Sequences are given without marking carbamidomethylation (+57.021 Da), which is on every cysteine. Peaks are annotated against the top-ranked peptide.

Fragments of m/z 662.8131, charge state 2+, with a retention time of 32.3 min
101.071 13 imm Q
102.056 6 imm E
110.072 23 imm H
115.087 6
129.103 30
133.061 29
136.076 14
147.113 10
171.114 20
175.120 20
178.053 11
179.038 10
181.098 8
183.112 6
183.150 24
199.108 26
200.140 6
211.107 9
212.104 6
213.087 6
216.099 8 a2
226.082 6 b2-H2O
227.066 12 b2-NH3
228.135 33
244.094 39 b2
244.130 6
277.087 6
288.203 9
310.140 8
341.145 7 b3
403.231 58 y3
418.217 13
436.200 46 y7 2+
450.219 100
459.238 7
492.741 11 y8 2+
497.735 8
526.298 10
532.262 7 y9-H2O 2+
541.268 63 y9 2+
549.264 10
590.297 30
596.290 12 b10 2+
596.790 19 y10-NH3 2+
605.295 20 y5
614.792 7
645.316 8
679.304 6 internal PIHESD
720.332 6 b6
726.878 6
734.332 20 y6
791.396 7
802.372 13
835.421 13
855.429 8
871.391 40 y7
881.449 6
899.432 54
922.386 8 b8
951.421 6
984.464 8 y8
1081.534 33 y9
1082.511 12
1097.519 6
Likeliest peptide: DQPIHESDLRD
Conf.: 99%
Formula: C54H85N17O22; Calculated monoisotopic mass: 1323.6055 Da; Intensity explained: 43%; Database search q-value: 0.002; Observed mass: 1323.612 Da; Order taken from the database: D1-Q2, S7-D8, L9-R10

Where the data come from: Protein cleavage by trypsin. The instrument in this experiment was Q Exactive; ions were fragmented by HCD.